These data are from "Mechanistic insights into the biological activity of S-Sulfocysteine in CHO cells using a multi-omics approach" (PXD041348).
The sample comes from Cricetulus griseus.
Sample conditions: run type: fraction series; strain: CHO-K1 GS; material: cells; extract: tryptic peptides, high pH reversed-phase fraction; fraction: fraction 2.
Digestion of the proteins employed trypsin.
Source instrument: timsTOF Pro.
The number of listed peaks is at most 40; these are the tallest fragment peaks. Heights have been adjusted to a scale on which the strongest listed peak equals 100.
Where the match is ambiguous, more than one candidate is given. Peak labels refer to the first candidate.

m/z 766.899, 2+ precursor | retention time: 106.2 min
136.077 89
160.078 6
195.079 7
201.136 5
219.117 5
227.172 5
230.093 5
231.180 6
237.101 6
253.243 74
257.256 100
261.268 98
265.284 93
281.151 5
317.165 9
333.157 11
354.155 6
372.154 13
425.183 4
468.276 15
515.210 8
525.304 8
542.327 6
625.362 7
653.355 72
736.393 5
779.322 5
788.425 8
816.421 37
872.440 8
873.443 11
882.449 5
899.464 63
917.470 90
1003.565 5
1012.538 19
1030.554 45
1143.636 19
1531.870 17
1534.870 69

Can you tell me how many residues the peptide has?
Its length is 10 residues.

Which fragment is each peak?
[(468.276, "b1 +(tmtpro)-Y"), (525.304, "b2 +G"), (653.355, "b3 +Q"), (816.421, "b4 +Y"), (917.470, "b5 +T"), (1030.554, "b6 +I"), (1143.636, "b7 +I"), (372.154, "y3-H2O"), (899.464, "b5-H2O"), (1012.538, "b6-H2O"), (625.362, "a3"), (788.425, "a4"), (136.077, "immonium Y")]

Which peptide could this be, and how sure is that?
(tmtpro)-YGQYTIIQEN (confidence 0.99)

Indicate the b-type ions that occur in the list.
b1, b2, b3, b4, b5, b6 and b7.

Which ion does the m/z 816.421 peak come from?
The ion observed at m/z 816.421 is b4. It represents the first 4 residues (YGQY), charge 1+.

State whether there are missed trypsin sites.
It has none.